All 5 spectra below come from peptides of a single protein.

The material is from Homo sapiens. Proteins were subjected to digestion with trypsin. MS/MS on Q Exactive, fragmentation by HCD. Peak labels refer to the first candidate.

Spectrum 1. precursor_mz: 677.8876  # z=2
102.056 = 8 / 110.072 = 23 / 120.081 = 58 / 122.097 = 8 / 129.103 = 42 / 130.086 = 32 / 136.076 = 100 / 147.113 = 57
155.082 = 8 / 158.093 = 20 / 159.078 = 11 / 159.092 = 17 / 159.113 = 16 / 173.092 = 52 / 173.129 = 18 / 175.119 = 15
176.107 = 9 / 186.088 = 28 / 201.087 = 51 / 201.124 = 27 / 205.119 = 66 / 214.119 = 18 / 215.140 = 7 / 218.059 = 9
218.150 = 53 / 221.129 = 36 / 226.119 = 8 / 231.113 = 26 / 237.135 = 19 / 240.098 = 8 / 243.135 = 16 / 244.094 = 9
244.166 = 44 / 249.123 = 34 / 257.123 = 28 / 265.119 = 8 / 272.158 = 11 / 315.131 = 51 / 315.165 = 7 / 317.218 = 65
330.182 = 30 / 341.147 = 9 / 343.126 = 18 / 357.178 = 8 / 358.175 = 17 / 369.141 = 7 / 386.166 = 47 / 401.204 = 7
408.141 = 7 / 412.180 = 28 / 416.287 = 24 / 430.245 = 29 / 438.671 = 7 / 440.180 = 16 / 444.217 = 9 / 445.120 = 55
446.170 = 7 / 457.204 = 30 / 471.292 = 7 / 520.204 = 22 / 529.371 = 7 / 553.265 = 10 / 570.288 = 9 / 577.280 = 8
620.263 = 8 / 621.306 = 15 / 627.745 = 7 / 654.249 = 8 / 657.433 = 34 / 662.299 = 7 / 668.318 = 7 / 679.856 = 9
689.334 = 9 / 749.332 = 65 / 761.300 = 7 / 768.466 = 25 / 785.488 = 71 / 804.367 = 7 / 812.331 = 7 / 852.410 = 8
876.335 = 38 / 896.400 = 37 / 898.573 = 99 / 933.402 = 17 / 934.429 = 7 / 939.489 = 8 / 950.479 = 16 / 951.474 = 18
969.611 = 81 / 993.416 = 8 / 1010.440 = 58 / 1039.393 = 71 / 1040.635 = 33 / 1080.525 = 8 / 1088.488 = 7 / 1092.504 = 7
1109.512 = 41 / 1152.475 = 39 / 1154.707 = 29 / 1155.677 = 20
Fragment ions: 147.113 [y(1)+ +K], 218.150 [y(2)+ +A], 317.218 [y(3)+ +V], 416.287 [y(4)+ +V], 529.371 [y(5)+ +L], 657.433 [y(6)+ +Q], 785.488 [y(7)+ +Q], 898.573 [y(8)+ +L], 969.611 [y(9)+ +A], 201.087 [b(2)+ +AE], 315.131 [b(3)+ +N], 386.166 [b(4)+ +A], 457.204 [b(5)+ +A], 570.288 [b(6)+ +L], 939.489 [b(9)+ +QQL], 129.103 [y(1)-H2O+], 130.086 [y(1)-NH3+], 201.124 [y(2)-NH3+], 768.466 [y(7)-NH3+], 369.141 [b(4)-NH3+], 440.180 [b(5)-NH3+], 553.265 [b(6)-NH3+], 173.092 [a(2)+], 358.175 [a(4)+], 257.123 [internal NAA], 102.056 [immonium E]
Call: AENAALQQLVVAK (near certain)

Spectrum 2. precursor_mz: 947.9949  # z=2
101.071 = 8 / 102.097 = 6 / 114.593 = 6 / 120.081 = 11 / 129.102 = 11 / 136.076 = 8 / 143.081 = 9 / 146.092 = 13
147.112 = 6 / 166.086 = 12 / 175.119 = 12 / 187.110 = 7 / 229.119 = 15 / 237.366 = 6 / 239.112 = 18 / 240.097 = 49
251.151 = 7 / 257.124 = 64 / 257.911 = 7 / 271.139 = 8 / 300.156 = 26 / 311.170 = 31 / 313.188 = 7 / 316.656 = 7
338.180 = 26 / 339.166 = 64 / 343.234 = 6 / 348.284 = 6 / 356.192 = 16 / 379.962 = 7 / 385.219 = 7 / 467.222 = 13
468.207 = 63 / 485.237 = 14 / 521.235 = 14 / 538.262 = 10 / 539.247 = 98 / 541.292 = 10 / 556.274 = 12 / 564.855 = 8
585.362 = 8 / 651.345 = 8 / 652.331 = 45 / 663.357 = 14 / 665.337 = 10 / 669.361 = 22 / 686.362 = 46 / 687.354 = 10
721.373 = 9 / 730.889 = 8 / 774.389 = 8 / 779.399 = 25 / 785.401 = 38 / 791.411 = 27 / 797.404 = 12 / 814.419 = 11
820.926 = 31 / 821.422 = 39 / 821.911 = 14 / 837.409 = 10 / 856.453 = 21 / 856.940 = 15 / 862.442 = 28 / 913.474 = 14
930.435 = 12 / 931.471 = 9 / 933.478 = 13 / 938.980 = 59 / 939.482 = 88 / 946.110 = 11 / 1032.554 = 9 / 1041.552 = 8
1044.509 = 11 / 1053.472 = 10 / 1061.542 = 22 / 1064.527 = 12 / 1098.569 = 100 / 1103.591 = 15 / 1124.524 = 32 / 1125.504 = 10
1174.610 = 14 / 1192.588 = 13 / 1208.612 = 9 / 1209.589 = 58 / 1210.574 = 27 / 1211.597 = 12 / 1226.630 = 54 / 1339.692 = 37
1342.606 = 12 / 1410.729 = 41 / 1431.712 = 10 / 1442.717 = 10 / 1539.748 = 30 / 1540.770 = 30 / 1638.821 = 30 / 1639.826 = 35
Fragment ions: 166.086 [y(1)+ +F], 686.362 [y(6)+], 814.419 [y(7)+ +Q], 913.474 [y(8)+ +V], 1041.552 [y(9)+ +Q], 1098.569 [y(10)+ +G], 1226.630 [y(11)+ +Q], 1339.692 [y(12)+ +L], 1410.729 [y(13)+ +A], 257.124 [b(2)+ +QQ], 356.192 [b(3)+ +V], 485.237 [b(4)+ +E], 556.274 [b(5)+ +A], 669.361 [b(6)+ +L], 797.404 [b(7)+ +Q], 1209.589 [y(11)-NH3+], 239.112 [b(2)-H2O+], 240.097 [b(2)-NH3+], 338.180 [b(3)-H2O+], 339.166 [b(3)-NH3+], 467.222 [b(4)-H2O+], 468.207 [b(4)-NH3+], 538.262 [b(5)-H2O+], 539.247 [b(5)-NH3+], 651.345 [b(6)-H2O+], 652.331 [b(6)-NH3+], 779.399 [b(7)-H2O+], 837.409 [b(8)-NH3+], 1064.527 [b(10)-NH3+], 1192.588 [b(11)-NH3+], 665.337 [b(12)-NH3++], 1442.717 [b(13)-NH3+], 721.373 [b(13)-H2O++], 785.401 [b(14)-H2O++], 820.926 [b(15)-H2O++], 821.422 [b(15)-NH3++], 856.453 [b(16)-H2O++], 856.940 [b(16)-NH3++], 101.071 [a(1)+], 938.980 [p-H2O++], 939.482 [p-NH3++], 143.081 [internal AA], 229.119 [internal VE], 251.151 [internal HL], 271.139 [internal QAA], 300.156 [internal VEA], 313.188 [internal ALQ], 120.081 [immonium F]
Call: QQVEALQGQVQHLQAAF (near certain)

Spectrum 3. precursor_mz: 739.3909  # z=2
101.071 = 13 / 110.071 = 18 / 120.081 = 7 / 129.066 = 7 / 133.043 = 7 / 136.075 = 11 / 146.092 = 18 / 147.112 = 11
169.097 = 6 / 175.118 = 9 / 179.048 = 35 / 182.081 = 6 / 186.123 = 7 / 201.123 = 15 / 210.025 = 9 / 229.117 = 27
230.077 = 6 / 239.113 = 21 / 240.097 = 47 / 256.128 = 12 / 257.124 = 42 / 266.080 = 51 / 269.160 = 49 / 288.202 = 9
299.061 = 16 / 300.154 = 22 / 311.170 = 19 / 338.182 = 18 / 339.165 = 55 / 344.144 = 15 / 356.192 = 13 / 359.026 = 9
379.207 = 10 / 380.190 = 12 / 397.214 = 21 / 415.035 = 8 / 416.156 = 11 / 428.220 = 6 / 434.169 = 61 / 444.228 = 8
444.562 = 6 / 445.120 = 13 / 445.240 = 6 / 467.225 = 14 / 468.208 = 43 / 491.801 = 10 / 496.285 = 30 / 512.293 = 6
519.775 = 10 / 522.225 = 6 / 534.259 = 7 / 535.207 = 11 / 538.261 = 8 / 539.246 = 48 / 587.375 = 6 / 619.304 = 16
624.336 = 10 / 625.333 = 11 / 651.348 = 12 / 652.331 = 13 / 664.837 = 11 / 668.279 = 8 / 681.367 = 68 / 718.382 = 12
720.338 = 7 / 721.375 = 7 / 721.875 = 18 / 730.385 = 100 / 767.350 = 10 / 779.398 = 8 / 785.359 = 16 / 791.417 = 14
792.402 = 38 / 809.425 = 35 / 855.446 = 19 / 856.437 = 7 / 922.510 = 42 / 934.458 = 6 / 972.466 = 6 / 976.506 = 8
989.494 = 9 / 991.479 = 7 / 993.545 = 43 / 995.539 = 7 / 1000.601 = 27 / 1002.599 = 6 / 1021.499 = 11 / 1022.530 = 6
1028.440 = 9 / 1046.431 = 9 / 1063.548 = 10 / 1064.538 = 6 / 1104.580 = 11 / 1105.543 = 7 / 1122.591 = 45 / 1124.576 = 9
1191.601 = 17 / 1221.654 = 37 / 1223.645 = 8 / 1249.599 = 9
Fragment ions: 269.160 [y(2)+ +HL], 397.214 [y(3)+ +Q], 496.285 [y(4)+ +V], 681.367 [y(6)+ +GQ], 809.425 [y(7)+ +Q], 922.510 [y(8)+ +L], 993.545 [y(9)+ +A], 1122.591 [y(10)+ +E], 1221.654 [y(11)+ +V], 257.124 [b(2)+ +QQ], 356.192 [b(3)+ +V], 379.207 [y(3)-H2O+], 380.190 [y(3)-NH3+], 792.402 [y(7)-NH3+], 1104.580 [y(10)-H2O+], 239.113 [b(2)-H2O+], 240.097 [b(2)-NH3+], 338.182 [b(3)-H2O+], 339.165 [b(3)-NH3+], 467.225 [b(4)-H2O+], 468.208 [b(4)-NH3+], 538.261 [b(5)-H2O+], 539.246 [b(5)-NH3+], 651.348 [b(6)-H2O+], 652.331 [b(6)-NH3+], 779.398 [b(7)-H2O+], 1063.548 [b(10)-H2O+], 1064.538 [b(10)-NH3+], 1191.601 [b(11)-H2O+], 664.837 [b(12)-H2O++], 101.071 [a(1)+], 730.385 [p-H2O++], 201.123 [internal VE-CO], 229.117 [internal VE], 300.154 [internal VEA], 110.071 [immonium H]
Call: QQVEALQGQVQHL (near certain)

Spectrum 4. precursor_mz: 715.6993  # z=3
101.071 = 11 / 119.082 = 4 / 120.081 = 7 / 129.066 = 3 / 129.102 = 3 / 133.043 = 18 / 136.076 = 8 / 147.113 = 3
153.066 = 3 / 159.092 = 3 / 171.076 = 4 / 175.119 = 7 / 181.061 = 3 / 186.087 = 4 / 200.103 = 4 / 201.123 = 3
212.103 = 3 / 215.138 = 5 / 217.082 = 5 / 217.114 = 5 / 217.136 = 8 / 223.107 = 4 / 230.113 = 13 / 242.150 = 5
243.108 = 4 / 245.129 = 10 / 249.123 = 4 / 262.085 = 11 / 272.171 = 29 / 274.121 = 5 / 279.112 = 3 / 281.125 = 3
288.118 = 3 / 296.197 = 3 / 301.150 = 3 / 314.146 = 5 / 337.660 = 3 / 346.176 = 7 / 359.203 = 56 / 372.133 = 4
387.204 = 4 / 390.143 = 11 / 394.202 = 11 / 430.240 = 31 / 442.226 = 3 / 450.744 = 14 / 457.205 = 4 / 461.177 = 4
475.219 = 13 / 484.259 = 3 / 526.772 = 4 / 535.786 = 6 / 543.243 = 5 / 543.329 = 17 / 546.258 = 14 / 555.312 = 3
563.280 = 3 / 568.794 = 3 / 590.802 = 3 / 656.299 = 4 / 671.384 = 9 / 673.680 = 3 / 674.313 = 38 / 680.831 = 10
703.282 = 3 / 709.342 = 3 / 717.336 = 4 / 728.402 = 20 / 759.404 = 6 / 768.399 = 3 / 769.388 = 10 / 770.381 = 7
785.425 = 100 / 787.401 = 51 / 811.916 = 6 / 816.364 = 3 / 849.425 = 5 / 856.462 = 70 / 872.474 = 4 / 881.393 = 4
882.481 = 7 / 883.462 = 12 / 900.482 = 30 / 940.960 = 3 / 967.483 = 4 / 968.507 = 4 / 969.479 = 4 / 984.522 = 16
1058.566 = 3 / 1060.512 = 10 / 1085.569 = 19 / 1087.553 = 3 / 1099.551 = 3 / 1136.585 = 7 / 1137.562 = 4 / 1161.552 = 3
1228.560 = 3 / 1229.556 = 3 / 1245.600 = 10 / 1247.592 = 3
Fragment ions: 175.119 [y(1)+ +R], 272.171 [y(2)+ +P], 359.203 [y(3)+ +S], 430.240 [y(4)+ +A], 543.329 [y(5)+ +L], 671.384 [y(6)+ +Q], 728.402 [y(7)+ +G], 785.425 [y(8)+ +G], 856.462 [y(9)+ +A], 984.522 [y(10)+ +Q], 1085.569 [y(11)+ +T], 1245.600 [y(12)+ +C(cam)], 245.129 [b(2)+ +PF], 346.176 [b(3)+ +T], 475.219 [b(4)+ +E], 546.258 [b(5)+ +A], 674.313 [b(6)+ +Q], 787.401 [b(7)+ +L], 900.482 [b(8)+ +L], 1060.512 [b(9)+ +C(cam)], 1161.552 [b(10)+ +T], 768.399 [y(8)-NH3+], 457.205 [b(4)-H2O+], 656.299 [b(6)-H2O+], 769.388 [b(7)-H2O+], 883.462 [b(8)-NH3+], 217.136 [a(2)+], 759.404 [a(7)+], 129.066 [internal AG], 186.087 [internal GQ], 200.103 [internal AQ], 212.103 [internal TQ-H2O], 230.113 [internal TQ], 242.150 [internal QL], 243.108 [internal GGQ], 249.123 [internal FT], 262.085 [internal C(cam)T], 274.121 [internal LC(cam)], 301.150 [internal TQA], 314.146 [internal QAGG], 372.133 [internal C(cam)TQ-H2O], 387.204 [internal LLC(cam)], 390.143 [internal C(cam)TQ], 101.071 [immonium Q], 120.081 [immonium F], 133.043 [immonium C(cam)]
Call: PFTEAQLLC(cam)TQAGGQLASPR (near certain)

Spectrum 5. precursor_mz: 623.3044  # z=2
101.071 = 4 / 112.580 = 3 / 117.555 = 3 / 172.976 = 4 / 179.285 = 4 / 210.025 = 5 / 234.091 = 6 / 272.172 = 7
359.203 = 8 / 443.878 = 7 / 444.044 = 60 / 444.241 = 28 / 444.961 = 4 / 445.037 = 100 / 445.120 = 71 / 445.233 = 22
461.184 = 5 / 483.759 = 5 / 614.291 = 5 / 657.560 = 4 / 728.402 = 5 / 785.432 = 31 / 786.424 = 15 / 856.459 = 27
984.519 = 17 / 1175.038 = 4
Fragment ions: 272.172 [y(2)+ +PR], 359.203 [y(3)+ +S], 728.402 [y(7)+], 785.432 [y(8)+ +G], 856.459 [y(9)+ +A], 984.519 [y(10)+ +Q], 461.184 [b(4)+], 483.759 [y(10)-H2O++], 234.091 [a(2)+], 614.291 [p-H2O++], 101.071 [immonium Q]
Call: C(cam)TQAGGQLASPR (near certain)

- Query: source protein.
  Pulmonary surfactant-associated protein D (SFTPD, P35247).

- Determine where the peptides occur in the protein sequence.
  QQVEALQGQVQHL (229-241), QQVEALQGQVQHLQAAF (229-245), PFTEAQLLCTQAGGQLASPR (273-292), CTQAGGQLASPR (281-292), AENAALQQLVVAK (295-307).

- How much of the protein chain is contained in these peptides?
  Coverage by residue: 50 of 375 (13%).